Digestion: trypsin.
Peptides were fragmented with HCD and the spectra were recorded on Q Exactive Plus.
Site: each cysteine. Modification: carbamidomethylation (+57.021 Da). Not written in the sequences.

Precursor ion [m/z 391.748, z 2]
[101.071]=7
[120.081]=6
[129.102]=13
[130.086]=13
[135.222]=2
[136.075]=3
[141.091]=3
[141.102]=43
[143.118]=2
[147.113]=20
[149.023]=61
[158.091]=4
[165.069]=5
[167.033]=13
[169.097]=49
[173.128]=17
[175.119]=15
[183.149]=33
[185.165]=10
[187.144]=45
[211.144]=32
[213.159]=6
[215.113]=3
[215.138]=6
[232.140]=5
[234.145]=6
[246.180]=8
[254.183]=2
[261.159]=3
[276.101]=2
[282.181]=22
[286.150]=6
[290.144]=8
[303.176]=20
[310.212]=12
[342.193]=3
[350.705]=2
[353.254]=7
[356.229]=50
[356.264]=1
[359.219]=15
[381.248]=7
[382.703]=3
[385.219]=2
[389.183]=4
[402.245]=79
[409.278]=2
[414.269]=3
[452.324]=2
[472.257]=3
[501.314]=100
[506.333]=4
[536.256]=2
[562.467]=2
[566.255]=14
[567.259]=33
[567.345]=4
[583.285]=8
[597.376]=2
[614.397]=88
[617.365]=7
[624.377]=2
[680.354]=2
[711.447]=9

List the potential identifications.
APLVVAGR
Certainty: very high

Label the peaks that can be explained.
141.102: a2+ | 158.091: y1-NH3+ | 169.097: b2+ | 175.119: y1+ | 183.149: internal PL-CO | 185.165: internal LV-CO | 211.144: internal PL | 213.159: internal LV | 215.113: y2-NH3+ | 232.140: y2+ | 254.183: a3+ | 282.181: b3+ | 286.150: y3-NH3+ | 303.176: y3+ | 310.212: internal PLV | 353.254: a4+ | 356.229: y7++ | 381.248: b4+ | 385.219: y4-NH3+ | 402.245: y4+ | 409.278: internal PLVV | 501.314: y5+ | 597.376: y6-NH3+ | 614.397: y6+ | 711.447: y7+

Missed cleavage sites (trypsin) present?
The peptide contains none.

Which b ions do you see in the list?
b2, b3 and b4.